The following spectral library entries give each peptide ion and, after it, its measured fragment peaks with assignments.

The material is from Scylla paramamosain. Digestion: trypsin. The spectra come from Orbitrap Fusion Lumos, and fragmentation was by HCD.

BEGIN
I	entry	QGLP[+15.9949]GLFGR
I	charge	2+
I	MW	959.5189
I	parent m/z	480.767
mass/charge|Rel. Int.|Ion
100.051|159|
101.071|753|a1
109.065|415|
110.071|567|
111.080|147|
112.087|716|Imm-R-NH3
113.071|430|
115.076|168|
115.087|507|
116.071|399|
120.081|3164|Imm-F
121.101|169|
123.081|555|
129.066|369|
129.102|331|
130.098|161|
136.076|218|
139.076|178|
140.082|2135|
141.066|1421|
143.082|1618|int P[+15.9949]G-CO
143.118|409|int GL-CO
151.075|181|
153.055|169|
153.091|154|
157.109|329|y1-H2O
158.092|3261|a2
167.069|203|
168.077|7387|b2-H2O
169.061|1629|b2-NH3
169.086|372|
171.076|6030|int P[+15.9949]G
171.113|241|int GL
172.108|494|
173.092|176|
175.119|3117|y1
177.103|166|int FG-CO
178.303|712|
186.087|3911|b2
188.103|254|
198.087|145|
205.097|562|int FG
215.114|1687|y2-NH3
222.124|195|
232.141|1623|y2
233.165|656|int LF-CO
235.108|169|
236.139|1559|
243.134|149|
244.166|173|
253.166|426|
254.150|421|
256.166|1136|
261.160|393|int LF
267.081|156|
273.160|190|
281.161|915|b3-H2O
282.145|3540|b3-NH3
284.161|4641|int GLP[+15.9949]
299.172|1321|b3
313.187|283|
318.145|147|
318.181|365|int GLF
319.177|252|
328.161|220|
331.685|917|y6^2+
337.188|180|
341.182|230|int GLP[+15.9949]G
344.172|214|
362.182|2359|y3-NH3
369.250|165|
379.209|2805|y3
395.193|209|b4-NH3
403.234|1421|
424.218|188|
431.229|635|int P[+15.9949]GLF
451.230|206|b5-H2O
453.293|156|
457.257|224|
460.255|481|
463.157|182|
475.229|189|
475.265|239|y4-NH3
488.251|217|int P[+15.9949]GLFG
492.293|1994|y4
505.276|269|
506.261|150|
514.277|212|
532.287|354|y5-NH3
536.318|179|
549.314|5727|y5
564.315|155|b6-H2O
602.329|416|
628.308|238|
644.350|280|
645.335|1243|y6-NH3
662.362|9999|y6
757.434|141|
775.446|687|y7
832.467|1011|y8
END
Confidence: high